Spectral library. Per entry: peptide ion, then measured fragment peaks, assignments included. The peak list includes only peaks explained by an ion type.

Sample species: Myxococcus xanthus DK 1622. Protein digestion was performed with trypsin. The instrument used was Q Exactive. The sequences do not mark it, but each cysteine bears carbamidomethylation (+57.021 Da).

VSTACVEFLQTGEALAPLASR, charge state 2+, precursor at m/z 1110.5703
{175.119, 13} (y1+)
{260.106, 7} (int(CV))
{262.151, 15} (y2+)
{270.145, 11} (b3-H2O+)
{331.144, 7} (int(ACV))
{333.188, 10} (y3+)
{341.181, 10} (b4-H2O+)
{389.147, 12} (int(CVE))
{501.211, 8} (b5-H2O+)
{519.226, 12} (b5+)
{543.326, 100} (y5+)
{600.281, 7} (b6-H2O+)
{614.362, 54} (y6+)
{727.445, 17} (y7+)
{747.339, 9} (b7+)
{798.488, 21} (y8+)
{927.523, 10} (y9+)
{984.549, 45} (y10+)
{1085.596, 59} (y11+)
{1195.639, 8} (y12-H2O+)
{1196.635, 18} (y12-NH3+)
{1213.654, 58} (y12+)
{1326.739, 45} (y13+)
{1473.807, 45} (y14+)
{1584.825, 7} (y15-H2O+)
{1585.825, 7} (y15-NH3+)
{1602.849, 48} (y15+)
{1701.911, 16} (y16+)
{1861.956, 10} (y17+)
Confidence in the match: 0.99